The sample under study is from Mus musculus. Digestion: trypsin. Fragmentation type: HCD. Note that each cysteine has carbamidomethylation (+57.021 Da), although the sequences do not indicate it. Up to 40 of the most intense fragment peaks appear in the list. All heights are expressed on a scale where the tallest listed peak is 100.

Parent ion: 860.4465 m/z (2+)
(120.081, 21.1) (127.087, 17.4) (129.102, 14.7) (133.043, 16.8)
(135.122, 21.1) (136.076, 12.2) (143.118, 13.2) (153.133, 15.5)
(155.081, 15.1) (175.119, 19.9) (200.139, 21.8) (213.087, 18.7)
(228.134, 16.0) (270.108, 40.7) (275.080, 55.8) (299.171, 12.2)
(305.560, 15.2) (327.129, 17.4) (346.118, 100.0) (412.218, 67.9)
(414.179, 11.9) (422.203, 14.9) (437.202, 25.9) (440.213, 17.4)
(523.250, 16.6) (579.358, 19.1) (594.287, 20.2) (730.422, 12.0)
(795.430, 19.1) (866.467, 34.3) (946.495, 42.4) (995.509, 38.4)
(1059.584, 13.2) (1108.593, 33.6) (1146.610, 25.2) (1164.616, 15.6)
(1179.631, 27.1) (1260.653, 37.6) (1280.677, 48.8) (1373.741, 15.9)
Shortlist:
- GPDGLTALEATDNQAIK[Label:13C(6)] [99%]
Modifications: a heavy SILAC label on K17
Chemical formula: C66[13C]6H120N20O28
Calculated mass: 1718.8782 Da
Error: +0.1 ppm
Bond coverage: 11 of 16
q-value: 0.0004
Protein match: Myotrophin (Mtpn, P62774)
Residues: 98-114
Species: Mus musculus
Measured neutral mass: 1718.878 Da
Peak annotations:
(120.081, 21.1)[none] (127.087, 17.4)[a2] (129.102, 14.7)[none] (133.043, 16.8)[none]
(135.122, 21.1)[y1-H2O] (136.076, 12.2)[none] (143.118, 13.2)[none] (153.133, 15.5)[y1]
(155.081, 15.1)[b2] (175.119, 19.9)[none] (200.139, 21.8)[none] (213.087, 18.7)[none]
(228.134, 16.0)[none] (270.108, 40.7)[b3] (275.080, 55.8)[none] (299.171, 12.2)[none]
(305.560, 15.2)[none] (327.129, 17.4)[b4] (346.118, 100.0)[none] (412.218, 67.9)[a5]
(414.179, 11.9)[none] (422.203, 14.9)[b5-H2O] (437.202, 25.9)[none] (440.213, 17.4)[b5]
(523.250, 16.6)[b6-H2O] (579.358, 19.1)[y5] (594.287, 20.2)[b7-H2O] (730.422, 12.0)[none]
(795.430, 19.1)[y7] (866.467, 34.3)[y8] (946.495, 42.4)[none] (995.509, 38.4)[y9]
(1059.584, 13.2)[none] (1108.593, 33.6)[y10] (1146.610, 25.2)[none] (1164.616, 15.6)[none]
(1179.631, 27.1)[y11] (1260.653, 37.6)[none] (1280.677, 48.8)[y12] (1373.741, 15.9)[none]